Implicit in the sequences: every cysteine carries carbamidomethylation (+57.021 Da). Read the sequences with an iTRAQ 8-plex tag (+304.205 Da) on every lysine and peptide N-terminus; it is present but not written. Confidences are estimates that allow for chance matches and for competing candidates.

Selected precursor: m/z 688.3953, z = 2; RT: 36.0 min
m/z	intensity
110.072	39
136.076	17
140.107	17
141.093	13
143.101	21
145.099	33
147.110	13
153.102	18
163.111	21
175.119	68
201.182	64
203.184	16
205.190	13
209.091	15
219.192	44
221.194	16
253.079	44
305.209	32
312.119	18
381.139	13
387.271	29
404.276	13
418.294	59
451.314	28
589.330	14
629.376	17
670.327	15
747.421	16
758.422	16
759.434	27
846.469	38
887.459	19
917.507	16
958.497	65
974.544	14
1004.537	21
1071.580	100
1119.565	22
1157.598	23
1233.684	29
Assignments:
y1	175.119
y5	629.376
y6	758.422
y7	887.459
y8	958.497
b1	418.294
b4	747.421
b6	974.544
ID: LAEEINVQR (almost certain, 99%)
Calculated mass: 1374.7774 Da; Precursor error: -1.0 ppm; Intensity explained: 25%; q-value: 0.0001; Observed mass: 1374.776 Da; Order not fixed by the main ion series: I5-N6, V7-Q8

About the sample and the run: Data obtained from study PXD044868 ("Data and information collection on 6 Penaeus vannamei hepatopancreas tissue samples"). Sampled organism(s): Penaeus vannamei. Experimental condition: material: hepatopancreas; treatment: white spot syndrome virus infection; time: 12 h post infection. Peptides were generated by digestion with trypsin. Instrument: Q Exactive HF.